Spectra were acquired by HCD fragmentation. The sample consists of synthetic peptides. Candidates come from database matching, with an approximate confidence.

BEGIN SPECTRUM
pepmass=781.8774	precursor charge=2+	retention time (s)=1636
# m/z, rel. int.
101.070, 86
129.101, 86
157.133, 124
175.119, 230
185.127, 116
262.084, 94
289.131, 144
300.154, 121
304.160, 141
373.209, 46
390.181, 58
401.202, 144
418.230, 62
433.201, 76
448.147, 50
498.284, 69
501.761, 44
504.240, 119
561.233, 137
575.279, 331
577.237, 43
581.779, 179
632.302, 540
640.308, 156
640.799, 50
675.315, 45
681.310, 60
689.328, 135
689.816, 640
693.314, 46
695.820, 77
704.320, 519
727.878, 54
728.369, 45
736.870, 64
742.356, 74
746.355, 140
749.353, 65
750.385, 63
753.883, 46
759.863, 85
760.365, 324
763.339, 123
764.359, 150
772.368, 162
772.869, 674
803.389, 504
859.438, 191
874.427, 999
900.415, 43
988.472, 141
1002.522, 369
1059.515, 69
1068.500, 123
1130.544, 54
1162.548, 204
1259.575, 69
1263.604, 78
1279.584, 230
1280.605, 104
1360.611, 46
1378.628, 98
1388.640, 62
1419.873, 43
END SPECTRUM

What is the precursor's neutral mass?
The m/z less the proton mass (1.00728), all multiplied by 2, is 1561.740 Da.

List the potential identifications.
ALDTC(+57.02)KAVEAAEER
Estimated confidence: near certain

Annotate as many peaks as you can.
175.119  y1
304.160  y2
433.201  y3
504.240  y4
575.279  y5
704.320  y6
803.389  y7
874.427  y8
1002.522  y9
501.761  y9^2+
1162.548  y10
581.779  y10^2+
1263.604  y11
632.302  y11^2+
1378.628  y12
689.816  y12^2+
746.355  y13^2+
185.127  b2
300.154  b3
401.202  b4
561.233  b5
689.328  b6
760.365  b7
859.438  b8
988.472  b9
1059.515  b10
1130.544  b11
1259.575  b12
1388.640  b13
1360.611  y12-H2O
681.310  y12-NH3^2+
742.356  b7-H2O
157.133  a2
373.209  a4
772.869  parent-H2O^2+
262.084  internal TC(+57.02)
289.131  internal C(+57.02)K
390.181  internal TC(+57.02)K

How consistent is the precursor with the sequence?
The computed m/z is 781.8776; the error is therefore -0.2 ppm.

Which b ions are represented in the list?
b2, b3, b4, b5, b6, b7, b8, b9, b10, b11, b12 and b13.

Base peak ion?
m/z 874.427 is y8: the last 8 residues (AVEAAEER), charge 1+.

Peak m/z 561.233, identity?
The ion at m/z 561.233 is b5, corresponding to the first 5 residues (ALDTC), charge 1+.